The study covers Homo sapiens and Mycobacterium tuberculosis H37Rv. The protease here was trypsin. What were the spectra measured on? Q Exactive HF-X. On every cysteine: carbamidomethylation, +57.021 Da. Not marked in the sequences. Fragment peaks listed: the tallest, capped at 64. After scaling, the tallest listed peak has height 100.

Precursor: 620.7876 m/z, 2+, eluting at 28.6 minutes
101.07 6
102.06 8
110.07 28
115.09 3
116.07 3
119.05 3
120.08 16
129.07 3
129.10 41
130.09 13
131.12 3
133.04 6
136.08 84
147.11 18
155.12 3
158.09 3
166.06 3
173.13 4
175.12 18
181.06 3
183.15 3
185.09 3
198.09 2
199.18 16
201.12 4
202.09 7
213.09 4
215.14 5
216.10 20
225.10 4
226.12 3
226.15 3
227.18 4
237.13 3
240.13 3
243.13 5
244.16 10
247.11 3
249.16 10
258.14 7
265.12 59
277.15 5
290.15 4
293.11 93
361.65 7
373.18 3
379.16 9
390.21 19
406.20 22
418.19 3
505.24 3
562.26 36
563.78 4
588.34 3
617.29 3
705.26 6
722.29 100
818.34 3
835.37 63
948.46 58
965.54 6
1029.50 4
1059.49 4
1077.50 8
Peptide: YELLCGDNTR
Posterior probability: 99%
Formula: C51H81N15O19S
Share of listed intensity explained: 72%
Backbone bonds with an ion: 8 of 9
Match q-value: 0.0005
Protein match: Serotransferrin (TF, Q29443)
Position in protein: 246-255
Protein's organism: Bos taurus
Measured neutral mass: 1239.561 Da
Peptide ends: one end was not made by the enzyme
Explained peaks: E immonium at 102.06, C(cam) immonium at 133.04, Y immonium at 136.08, y1-NH3 at 158.09, y1 at 175.12, int(NT-H2O) at 198.09, int(LL-CO) at 199.18, int(EL-CO) at 215.14, int(NT) at 216.10, int(LL) at 227.18, int(EL) at 243.13, a2 at 265.12, b2 at 293.11, y6++ at 361.65, y3-NH3 at 373.18, y3 at 390.21, b3 at 406.20, y7++ at 418.19, y4 at 505.24, y5 at 562.26, y6-NH3 at 705.26, y6 at 722.29, y7-NH3 at 818.34, y7 at 835.37, y8 at 948.46, y9-H2O at 1059.49, y9 at 1077.50